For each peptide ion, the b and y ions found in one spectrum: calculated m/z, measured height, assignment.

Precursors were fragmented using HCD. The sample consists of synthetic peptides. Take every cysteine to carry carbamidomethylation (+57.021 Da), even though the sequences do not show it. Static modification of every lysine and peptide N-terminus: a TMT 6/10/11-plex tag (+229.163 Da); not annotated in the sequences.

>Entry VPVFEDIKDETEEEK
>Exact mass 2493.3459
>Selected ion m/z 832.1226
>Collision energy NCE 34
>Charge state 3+
329.239 : 999 = b1+, 1083.565 : 559 = y14++, 789.935 : 330 = y9++, 376.276 : 120 = y1+, 751.437 : 90 = b9++, 916.498 : 80 = b6+
505.318 : 70 = y2+, 985.504 : 70 = y12++, 634.361 : 60 = y3+, 847.448 : 60 = y10++, 993.494 : 60 = y6+, 733.393 : 50 = y8++
864.451 : 50 = y5+, 525.360 : 40 = b3+, 815.958 : 40 = b10++, 693.924 : 30 = b8++, 763.404 : 30 = y4+, 911.970 : 30 = y11++
1108.521 : 30 = y7+, 426.291 : 20 = b2+, 672.428 : 20 = b4+, 801.471 : 20 = b5+, 931.003 : 20 = b12++, 1035.038 : 20 = y13++
866.482 : 10 = b11++, 995.525 : 10 = b13++, 1060.046 : 10 = b14++

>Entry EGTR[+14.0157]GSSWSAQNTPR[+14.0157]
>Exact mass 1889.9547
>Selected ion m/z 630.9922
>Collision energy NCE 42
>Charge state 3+
695.849 : 999 = b11++, 596.301 : 919 = b9++, 631.820 : 869 = b10++, 189.135 : 819 = y1+, 752.871 : 789 = b12++, 787.406 : 769 = y7+
286.187 : 609 = y2+, 501.278 : 430 = y4+, 700.374 : 410 = y6+, 766.882 : 280 = y14++, 1204.571 : 280 = y11+, 552.785 : 270 = b8++
629.337 : 250 = y5+, 973.485 : 240 = y8+, 517.282 : 230 = b3+, 416.234 : 220 = b2+, 1060.517 : 220 = y9+, 359.213 : 200 = b1+
459.746 : 180 = b7++, 803.395 : 160 = b13++, 387.235 : 120 = y3+, 344.203 : 110 = b4++

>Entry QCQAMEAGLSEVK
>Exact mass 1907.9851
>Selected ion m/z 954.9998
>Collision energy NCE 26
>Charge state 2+
376.276 : 999 = y1+, 977.438 : 679 = b6+, 932.561 : 669 = y7+, 475.344 : 629 = y2+, 861.524 : 569 = y6+, 358.229 : 559 = b1+
1048.475 : 519 = b7+, 691.419 : 500 = y4+, 717.355 : 440 = b4+, 1551.771 : 420 = y12+, 848.396 : 400 = b5+, 1533.724 : 390 = b12+
1061.604 : 380 = y8+, 646.318 : 360 = b3+, 1434.656 : 340 = b11+, 1192.645 : 310 = y9+, 1218.581 : 310 = b9+, 1263.682 : 310 = y10+
518.259 : 270 = b2+, 604.387 : 220 = y3+, 1105.497 : 220 = b8+, 804.503 : 150 = y5+, 1305.613 : 130 = b10+

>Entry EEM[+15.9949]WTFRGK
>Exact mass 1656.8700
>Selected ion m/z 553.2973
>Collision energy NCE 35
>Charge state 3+
433.297 : 999 = y2+, 368.737 : 500 = y4++, 488.255 : 500 = b2+, 359.213 : 250 = b1+, 512.300 : 250 = y6++, 635.291 : 250 = b3+
376.276 : 125 = y1+

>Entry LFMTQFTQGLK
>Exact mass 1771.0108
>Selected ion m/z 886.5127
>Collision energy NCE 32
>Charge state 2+
343.254 : 999 = b1+, 376.276 : 849 = y1+, 490.323 : 769 = b2+, 546.381 : 709 = y3+, 1429.771 : 669 = y10+, 621.363 : 619 = b3+
922.556 : 609 = y6+, 775.488 : 589 = y5+, 1151.662 : 569 = y8+, 850.469 : 559 = b5+, 997.538 : 430 = b6+, 722.411 : 420 = b4+
674.440 : 410 = y4+, 1282.703 : 400 = y9+, 1283.666 : 390 = b9+, 1050.615 : 320 = y7+, 1098.586 : 290 = b7+, 1396.750 : 290 = b10+
1226.644 : 240 = b8+, 489.360 : 170 = y2+

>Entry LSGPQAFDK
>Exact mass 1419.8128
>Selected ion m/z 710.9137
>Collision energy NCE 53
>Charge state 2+
343.254 : 999 = b1+, 376.276 : 969 = y1+, 430.286 : 709 = b2+, 487.308 : 529 = b3+, 712.419 : 260 = b5+, 491.303 : 190 = y2+
638.371 : 130 = y3+, 584.361 : 110 = b4+, 709.408 : 100 = y4+, 783.456 : 60 = b6+

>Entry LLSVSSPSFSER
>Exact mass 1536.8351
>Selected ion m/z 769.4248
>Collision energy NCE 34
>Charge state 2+
343.254 : 999 = b1+, 175.119 : 659 = y1+, 456.338 : 430 = b2+, 543.370 : 320 = b3+, 729.471 : 200 = b5+, 816.503 : 190 = b6+
642.439 : 180 = b4+, 896.411 : 170 = y8+, 1082.511 : 150 = y10+, 1195.595 : 140 = y11+, 722.347 : 120 = y6+, 809.379 : 100 = y7+
995.479 : 70 = y9+, 304.162 : 60 = y2+, 391.194 : 60 = y3+, 538.262 : 40 = y4+, 1000.588 : 30 = b8+

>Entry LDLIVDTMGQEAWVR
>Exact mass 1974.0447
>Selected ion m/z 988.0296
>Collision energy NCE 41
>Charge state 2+
458.281 : 999 = b2+, 571.365 : 390 = b3+, 175.119 : 280 = y1+, 684.449 : 260 = b4+, 1077.515 : 240 = y9+, 531.304 : 200 = y4+
343.254 : 160 = b1+, 898.545 : 140 = b6+, 783.518 : 90 = b5+, 999.592 : 60 = b7+, 274.187 : 50 = y2+, 460.267 : 50 = y3+
845.426 : 50 = y7+, 1291.610 : 50 = y11+, 1192.542 : 40 = y10+, 1517.778 : 40 = y13+, 660.346 : 30 = y5+, 976.467 : 30 = y8+
1187.654 : 20 = b9+, 1404.694 : 20 = y12+, 788.405 : 10 = y6+, 1130.633 : 10 = b8+